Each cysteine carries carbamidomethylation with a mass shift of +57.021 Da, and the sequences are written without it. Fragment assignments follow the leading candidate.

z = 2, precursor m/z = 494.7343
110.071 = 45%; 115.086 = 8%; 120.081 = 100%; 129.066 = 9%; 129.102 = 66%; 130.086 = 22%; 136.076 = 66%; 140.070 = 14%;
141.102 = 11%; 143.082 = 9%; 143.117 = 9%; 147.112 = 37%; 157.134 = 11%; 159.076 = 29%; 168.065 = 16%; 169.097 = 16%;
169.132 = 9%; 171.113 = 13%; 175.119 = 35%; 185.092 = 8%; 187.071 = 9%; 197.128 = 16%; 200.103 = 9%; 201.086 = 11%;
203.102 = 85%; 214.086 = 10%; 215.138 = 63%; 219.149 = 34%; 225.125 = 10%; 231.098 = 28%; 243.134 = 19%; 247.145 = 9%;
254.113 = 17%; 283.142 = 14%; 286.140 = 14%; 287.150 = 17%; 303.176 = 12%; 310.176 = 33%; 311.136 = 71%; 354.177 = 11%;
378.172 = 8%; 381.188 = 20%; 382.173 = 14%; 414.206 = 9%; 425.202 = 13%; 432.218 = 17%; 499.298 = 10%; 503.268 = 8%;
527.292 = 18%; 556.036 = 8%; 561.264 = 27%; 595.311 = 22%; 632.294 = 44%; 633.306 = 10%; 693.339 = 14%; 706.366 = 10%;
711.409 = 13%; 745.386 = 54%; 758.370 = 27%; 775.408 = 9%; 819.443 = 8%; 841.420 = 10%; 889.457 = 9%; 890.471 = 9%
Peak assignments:
m/z 129.102: y1-H2O
m/z 130.086: y1-NH3
m/z 136.076: Imm-Y
m/z 147.112: y1
m/z 203.102: a2
m/z 231.098: b2
m/z 286.140: internal GID
m/z 310.176: y2
m/z 425.202: y3
m/z 595.311: y5
m/z 758.370: y6
Suggested sequence: TEYGIDYK
Reliability: secure
Modified residues: none
Calculated monoisotopic mass: 987.4549 Da
Matched intensity: 29%
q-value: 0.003
Protein: S-adenosylmethionine synthase (metK, Q1LS34)
Neutral mass: 987.454 Da
Cleavage: one end was not made by the enzyme

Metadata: This one is from Cupriavidus metallidurans CH34. Recorded for this sample: medium: Tris-buffered mineral salt medium with sodium gluconate. The protease used was trypsin. Fragment spectra were generated by HCD and measured on Orbitrap Exploris 480.